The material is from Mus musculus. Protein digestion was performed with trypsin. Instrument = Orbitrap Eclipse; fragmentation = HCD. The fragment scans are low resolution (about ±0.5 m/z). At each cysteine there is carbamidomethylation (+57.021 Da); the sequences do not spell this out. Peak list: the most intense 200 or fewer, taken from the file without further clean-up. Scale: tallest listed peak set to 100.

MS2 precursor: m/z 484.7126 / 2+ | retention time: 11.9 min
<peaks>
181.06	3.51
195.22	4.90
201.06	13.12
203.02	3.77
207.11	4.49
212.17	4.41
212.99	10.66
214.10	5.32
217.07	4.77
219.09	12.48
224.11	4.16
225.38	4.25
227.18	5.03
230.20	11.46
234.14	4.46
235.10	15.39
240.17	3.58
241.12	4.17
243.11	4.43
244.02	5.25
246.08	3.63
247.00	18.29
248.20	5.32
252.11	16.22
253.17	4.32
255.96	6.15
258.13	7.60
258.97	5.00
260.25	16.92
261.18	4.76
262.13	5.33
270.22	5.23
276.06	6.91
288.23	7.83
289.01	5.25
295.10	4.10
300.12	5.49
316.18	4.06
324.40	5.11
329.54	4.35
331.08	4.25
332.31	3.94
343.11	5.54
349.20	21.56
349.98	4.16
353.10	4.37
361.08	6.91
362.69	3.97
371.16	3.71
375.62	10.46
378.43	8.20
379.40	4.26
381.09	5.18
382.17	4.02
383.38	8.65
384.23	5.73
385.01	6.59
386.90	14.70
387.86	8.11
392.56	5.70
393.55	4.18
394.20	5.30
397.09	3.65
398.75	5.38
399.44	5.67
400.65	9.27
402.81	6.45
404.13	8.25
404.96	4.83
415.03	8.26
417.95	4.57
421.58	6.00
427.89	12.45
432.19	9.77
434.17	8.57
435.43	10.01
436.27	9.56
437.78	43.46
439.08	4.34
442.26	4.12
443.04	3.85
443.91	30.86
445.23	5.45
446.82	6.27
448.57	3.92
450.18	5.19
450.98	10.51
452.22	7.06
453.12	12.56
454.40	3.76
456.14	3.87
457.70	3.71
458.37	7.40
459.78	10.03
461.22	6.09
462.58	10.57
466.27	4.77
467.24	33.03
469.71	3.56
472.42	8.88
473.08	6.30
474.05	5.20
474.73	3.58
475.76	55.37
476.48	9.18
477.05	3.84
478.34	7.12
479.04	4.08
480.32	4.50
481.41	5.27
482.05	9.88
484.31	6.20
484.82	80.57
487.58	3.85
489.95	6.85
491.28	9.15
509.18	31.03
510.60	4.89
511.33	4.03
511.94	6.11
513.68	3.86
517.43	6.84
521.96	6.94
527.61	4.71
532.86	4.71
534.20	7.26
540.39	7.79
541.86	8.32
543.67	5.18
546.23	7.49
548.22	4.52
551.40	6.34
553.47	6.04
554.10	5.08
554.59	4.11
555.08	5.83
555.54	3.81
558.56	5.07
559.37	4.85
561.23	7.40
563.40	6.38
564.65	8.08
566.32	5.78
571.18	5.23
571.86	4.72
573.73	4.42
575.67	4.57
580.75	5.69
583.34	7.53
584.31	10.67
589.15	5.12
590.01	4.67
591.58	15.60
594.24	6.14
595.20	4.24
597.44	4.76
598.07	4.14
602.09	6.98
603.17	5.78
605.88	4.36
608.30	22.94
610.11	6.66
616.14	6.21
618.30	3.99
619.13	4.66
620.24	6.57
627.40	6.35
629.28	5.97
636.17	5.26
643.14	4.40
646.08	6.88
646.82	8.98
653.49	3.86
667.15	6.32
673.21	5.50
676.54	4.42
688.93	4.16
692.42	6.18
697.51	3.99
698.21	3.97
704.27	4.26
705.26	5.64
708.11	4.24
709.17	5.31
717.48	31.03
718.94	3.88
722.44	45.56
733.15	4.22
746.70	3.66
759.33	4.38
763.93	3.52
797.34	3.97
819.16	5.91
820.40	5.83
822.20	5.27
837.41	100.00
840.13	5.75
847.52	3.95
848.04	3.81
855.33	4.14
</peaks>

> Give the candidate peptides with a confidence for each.
MDNVCTTK - very strong

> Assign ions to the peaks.
219.09 [a2], 247.00 [b2], 343.11 [b3-H2O], 349.20 [y3], 361.08 [b3], 432.19 [a4], 475.76 [p-H2O++], 509.18 [y4], 608.30 [y5], 620.24 [b5], 722.44 [y6], 837.41 [y7]

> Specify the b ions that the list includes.
b2, b3 and b5.

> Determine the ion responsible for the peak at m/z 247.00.
mz=247.00; ion=b2; description=the first 2 residues (MD), charge 1+

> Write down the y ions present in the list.
y3, y4, y5, y6 and y7.